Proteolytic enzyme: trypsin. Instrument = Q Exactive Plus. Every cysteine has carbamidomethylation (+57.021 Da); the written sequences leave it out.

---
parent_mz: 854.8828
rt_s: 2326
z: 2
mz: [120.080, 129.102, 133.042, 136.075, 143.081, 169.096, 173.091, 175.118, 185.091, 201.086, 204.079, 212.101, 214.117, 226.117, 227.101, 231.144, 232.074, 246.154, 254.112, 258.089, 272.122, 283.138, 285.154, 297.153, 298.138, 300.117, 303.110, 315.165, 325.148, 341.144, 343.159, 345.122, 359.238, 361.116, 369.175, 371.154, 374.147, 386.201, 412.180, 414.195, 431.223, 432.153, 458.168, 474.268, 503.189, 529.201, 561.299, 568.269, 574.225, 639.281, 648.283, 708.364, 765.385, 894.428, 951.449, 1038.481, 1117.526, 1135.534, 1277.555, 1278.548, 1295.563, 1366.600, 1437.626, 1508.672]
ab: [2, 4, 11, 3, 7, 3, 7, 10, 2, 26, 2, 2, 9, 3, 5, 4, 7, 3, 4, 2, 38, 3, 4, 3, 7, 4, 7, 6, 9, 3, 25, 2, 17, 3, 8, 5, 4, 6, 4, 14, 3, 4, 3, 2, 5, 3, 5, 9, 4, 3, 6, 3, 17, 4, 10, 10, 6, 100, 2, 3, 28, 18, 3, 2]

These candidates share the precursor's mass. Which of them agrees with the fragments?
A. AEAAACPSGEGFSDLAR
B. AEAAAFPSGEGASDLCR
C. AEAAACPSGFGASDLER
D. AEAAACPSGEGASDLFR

AEAAACPSGEGFSDLAR, listed as A. Matches (b and y ions) = 22 for A, 10 for B, 16 for C and 18 for D.

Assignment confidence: 0.99
Peak identities: 1135.534 (y11); 272.122 (b3); 1295.563 (y12); 201.086 (b2); 343.159 (b4); 1366.600 (y13); 765.385 (y7); 359.238 (y3); 414.195 (b5); 133.042 (immonium C(cam)); 1038.481 (y10); 175.118 (y1); 951.449 (y9); 568.269 (y11^2); 325.148 (b4-18); 214.117 (int AAA); 143.081 (int AA); 173.091 (a2); 232.074 (int AC); 303.110 (int AAC); 386.201 (a5); 1117.526 (y11-18); 315.165 (a4); 648.283 (y12^2); 561.299 (y5); 371.154 (int PSGE); 574.225 (b6); 894.428 (y8); 374.147 (int AAAC); 254.112 (b3-18); 1437.626 (y14); 246.154 (y2); 1278.548 (y12-18+i); 639.281 (y12-18^2); 708.364 (y6); 120.080 (immonium F); 185.091 (int PS); 345.122 (int CPS); 474.268 (y4); 258.089 (int CP); 1277.555 (y12-18); 1508.672 (y15); 204.079 (int AC-28)